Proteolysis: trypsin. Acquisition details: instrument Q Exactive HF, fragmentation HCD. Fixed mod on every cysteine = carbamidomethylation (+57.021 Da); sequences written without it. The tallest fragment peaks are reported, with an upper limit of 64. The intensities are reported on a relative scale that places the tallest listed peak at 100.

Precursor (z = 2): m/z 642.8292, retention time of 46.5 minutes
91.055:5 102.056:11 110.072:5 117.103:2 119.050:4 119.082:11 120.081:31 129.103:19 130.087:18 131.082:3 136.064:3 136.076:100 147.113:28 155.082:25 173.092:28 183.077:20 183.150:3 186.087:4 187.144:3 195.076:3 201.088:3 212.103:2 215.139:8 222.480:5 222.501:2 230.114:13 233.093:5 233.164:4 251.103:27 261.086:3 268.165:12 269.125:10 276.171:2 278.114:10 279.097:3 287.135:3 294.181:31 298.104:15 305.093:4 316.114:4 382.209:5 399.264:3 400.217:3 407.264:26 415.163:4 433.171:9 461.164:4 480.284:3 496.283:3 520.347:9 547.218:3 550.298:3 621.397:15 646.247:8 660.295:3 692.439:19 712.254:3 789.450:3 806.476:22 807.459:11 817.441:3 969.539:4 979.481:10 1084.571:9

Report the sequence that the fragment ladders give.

The neutral mass is 1283.644 Da for the 2+ precursor at m/z 642.8292.

From a start of water plus a proton (19.018), the y ions read from the C-terminal end:
y1 147.113: +128.095 = K
y2 294.181: +147.068 = F
y3 407.264: +113.083 = L/I
y4 520.347: +113.083 = L/I
y5 621.397: +101.050 = T
y6 692.439: +71.042 = A
y7 806.476: +114.037 = N
y8 969.539: +163.063 = Y
y9 1084.571: +115.032 = D
From the final y ion to the whole peptide (MH+): 200.08 = tentatively A + E, order unknown

b series, read from the N-terminus, starting from a proton (1.007):
b2 201.088: +200.081 = tentatively A + E, order unknown
b3 316.114: +115.026 = D

Together the steps give {200.081}DYNATLLFK, with each open stretch written as its mass. Mass does not tell L from I, so L stands for either.

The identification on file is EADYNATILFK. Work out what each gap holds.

200.081 Da is EA, whose residues add up to 200.080.
Peptide mass: 1283.640 Da (calculated).

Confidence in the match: secure
Explained peaks: Y immonium at 136.076, y_2 at 294.181, F immonium at 120.081, a_2 at 173.092, y_1 at 147.113, DY-CO internal at 251.103, y_3 at 407.264, y_7 at 806.476, b_2-H2O at 183.077, y_1-H2O at 129.103, y_6 at 692.439, y_1-NH3 at 130.087, b_3-H2O at 298.104, y_5 at 621.397, a_1 at 102.056, NAT-H2O internal at 269.125, YN internal at 278.114, y_9 at 1084.571, y_4 at 520.347, b_6-H2O at 646.247, TI internal at 215.139, b_3 at 316.114, y_8 at 969.539, NA internal at 186.087, b_4-H2O at 461.164, NATI internal at 400.217, DY internal at 279.097, y_7-NH3 at 789.450, TI-CO internal at 187.144, NAT internal at 287.135, b_2 at 201.088, y_2-H2O at 276.171